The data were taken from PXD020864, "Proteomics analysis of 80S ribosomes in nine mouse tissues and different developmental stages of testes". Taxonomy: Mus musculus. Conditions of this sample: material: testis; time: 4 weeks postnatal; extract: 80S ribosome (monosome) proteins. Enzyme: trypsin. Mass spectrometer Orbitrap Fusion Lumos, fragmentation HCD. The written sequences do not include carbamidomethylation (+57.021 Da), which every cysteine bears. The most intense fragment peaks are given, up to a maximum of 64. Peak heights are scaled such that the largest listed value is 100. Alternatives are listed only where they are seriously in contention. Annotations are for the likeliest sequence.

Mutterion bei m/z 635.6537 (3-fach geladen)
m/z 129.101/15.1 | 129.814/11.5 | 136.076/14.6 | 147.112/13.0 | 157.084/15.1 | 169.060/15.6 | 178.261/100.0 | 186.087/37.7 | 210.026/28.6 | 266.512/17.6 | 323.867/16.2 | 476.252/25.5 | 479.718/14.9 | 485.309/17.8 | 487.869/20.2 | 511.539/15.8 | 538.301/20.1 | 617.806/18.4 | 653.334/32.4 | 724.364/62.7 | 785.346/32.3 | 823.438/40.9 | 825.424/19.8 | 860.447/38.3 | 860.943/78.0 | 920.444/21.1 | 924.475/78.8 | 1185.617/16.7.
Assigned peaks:
538.301 y4
653.334 y5
724.364 y6
823.438 y7
924.475 y8
860.447 y15²⁺
186.087 b2
785.346 b7
169.060 b2-NH3
617.806 b12-H2O²⁺
136.076 imm(Y)
860.943 y15²⁺+i
Leading candidate: GQAEDRQPVTVADYISR
Estimated probability: 0.90
Mods: none; Chemical formula: C80H129N25O29; Protein: RNA-binding protein FXR1 (Fxr1, Q61584); Position in protein: 583-599; Measured neutral mass: 1903.939 Da; Order not fixed by the main ion series: G1-Q2, A3-Q7, P8-V9, Y14-R17